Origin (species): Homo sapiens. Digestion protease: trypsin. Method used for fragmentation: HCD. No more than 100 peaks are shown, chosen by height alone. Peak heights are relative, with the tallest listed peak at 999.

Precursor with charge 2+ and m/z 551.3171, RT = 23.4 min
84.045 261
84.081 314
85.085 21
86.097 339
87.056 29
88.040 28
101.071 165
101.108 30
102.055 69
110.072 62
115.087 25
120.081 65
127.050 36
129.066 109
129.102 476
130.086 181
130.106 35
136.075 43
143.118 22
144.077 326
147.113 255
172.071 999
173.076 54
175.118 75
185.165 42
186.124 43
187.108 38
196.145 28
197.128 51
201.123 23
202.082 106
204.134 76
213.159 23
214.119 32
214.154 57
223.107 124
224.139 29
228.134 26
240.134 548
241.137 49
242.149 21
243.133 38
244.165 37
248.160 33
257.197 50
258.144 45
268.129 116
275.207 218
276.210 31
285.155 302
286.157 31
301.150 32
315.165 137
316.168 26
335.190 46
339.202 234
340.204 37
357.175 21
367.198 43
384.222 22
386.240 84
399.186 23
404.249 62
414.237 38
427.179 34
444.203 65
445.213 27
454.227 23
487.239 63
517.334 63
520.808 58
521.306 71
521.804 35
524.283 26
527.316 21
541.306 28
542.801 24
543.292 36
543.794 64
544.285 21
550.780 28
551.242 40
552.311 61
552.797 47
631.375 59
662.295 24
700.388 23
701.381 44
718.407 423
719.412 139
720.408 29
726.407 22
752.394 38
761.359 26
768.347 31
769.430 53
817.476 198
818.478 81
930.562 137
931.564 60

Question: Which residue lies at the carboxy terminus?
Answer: K, lysine.

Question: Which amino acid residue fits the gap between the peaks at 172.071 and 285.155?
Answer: The separation is 113.084, consistent with leucine or isoleucine (L/I) at residue mass 113.084.

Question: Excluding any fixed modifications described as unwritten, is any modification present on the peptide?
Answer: Yes, it has carbamylation on the N-terminus.

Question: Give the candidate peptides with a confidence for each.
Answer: [Carbamyl]-QLVSNLEKK
Reliability: 0.99

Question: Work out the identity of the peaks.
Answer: 172.071 is b1; 240.134 is int(EK-H2O); 129.102 is y1-H2O; 718.407 is y6; 86.097 is imm(L/I); 144.077 is a1; 84.081 is imm(K-NH3); 285.155 is b2; 84.045 is imm(E-H2O); 147.113 is y1; 275.207 is y2; 817.476 is y7; 130.086 is y1-NH3; 101.071 is imm(Q); 719.412 is y6 13C; 315.165 is int(SNL); 930.562 is y8; 268.129 is b2-NH3; 202.082 is int(SN); 386.240 is y3-H2O; 818.478 is y7 13C; 102.055 is imm(E); 517.334 is y4; 404.249 is y3; 931.564 is y8 13C; 631.375 is y5; 173.076 is b1 13C; 257.197 is y2-H2O; 241.137 is int(EK-H2O) 13C; 258.144 is int(EK); 701.381 is y6-NH3; 367.198 is b3-NH3; 185.165 is int(LV-CO); 243.133 is int(LE); 414.237 is int(LVSN); 187.108 is int(VS); 130.106 is y1-H2O 13C; 301.150 is int(VSN); 286.157 is b2 13C; 276.210 is y2 13C; 101.108 is imm(K); 87.056 is imm(N); 228.134 is int(NL); 316.168 is int(SNL) 13C; 542.801 is prec-NH3^2; 213.159 is int(LV); 454.227 is b4-NH3; 384.222 is b3; 357.175 is int(NLE); 85.085 is imm(K-NH3) 13C

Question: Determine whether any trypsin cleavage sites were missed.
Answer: No cut occurred after K8, so the count is 1.

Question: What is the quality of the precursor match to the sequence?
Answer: Using the theoretical m/z of 551.3168, one obtains an error of +0.6 ppm.

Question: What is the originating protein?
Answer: Myosin-11 (MYH11, P35749), residues 1441 to 1449.